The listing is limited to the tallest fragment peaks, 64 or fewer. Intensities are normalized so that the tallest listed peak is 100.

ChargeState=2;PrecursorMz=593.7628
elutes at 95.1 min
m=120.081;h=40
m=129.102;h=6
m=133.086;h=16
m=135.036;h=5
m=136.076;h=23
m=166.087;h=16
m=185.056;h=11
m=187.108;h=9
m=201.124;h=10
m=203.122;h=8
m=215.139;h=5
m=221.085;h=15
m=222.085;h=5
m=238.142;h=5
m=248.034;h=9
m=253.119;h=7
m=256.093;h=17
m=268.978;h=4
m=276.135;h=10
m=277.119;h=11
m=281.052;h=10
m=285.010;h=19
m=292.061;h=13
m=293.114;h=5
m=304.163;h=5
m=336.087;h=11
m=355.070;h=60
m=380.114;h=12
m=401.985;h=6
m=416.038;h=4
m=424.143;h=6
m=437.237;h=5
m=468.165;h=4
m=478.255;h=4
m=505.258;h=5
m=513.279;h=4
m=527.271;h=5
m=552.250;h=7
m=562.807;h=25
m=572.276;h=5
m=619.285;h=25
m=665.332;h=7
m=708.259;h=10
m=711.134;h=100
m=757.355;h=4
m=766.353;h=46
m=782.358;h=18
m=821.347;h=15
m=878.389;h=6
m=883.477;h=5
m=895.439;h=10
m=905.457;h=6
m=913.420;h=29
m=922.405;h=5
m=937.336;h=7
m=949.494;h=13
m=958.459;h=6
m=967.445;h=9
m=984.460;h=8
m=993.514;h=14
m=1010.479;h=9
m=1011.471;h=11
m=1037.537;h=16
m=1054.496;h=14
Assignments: {"304.163": "y2", "619.285": "y4", "766.353": "y5", "913.420": "y6", "984.460": "y7", "185.056": "b2-H2O", "256.093": "b3-H2O", "120.081": "Imm-F"}
Interpretation: DSAFFWEER (confidence 99%)
Formula: C55H71N13O17 | Precursor error: +1.6 ppm | Share of listed intensity explained: 22% | Order taken from the database: D1-S2, W6-E7, E8-R9

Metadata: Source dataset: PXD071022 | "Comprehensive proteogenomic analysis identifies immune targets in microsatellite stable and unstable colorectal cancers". The sample analysed here came from Homo sapiens. Experimental condition: material: primary tumor tissue (colon); clinical group: colorectal adenocarcinoma; extract: HLA class I peptides (W6/32 immunoprecipitation). Digestion: none; peptides measured without protease treatment. Mass spectrometer: Orbitrap Ascend.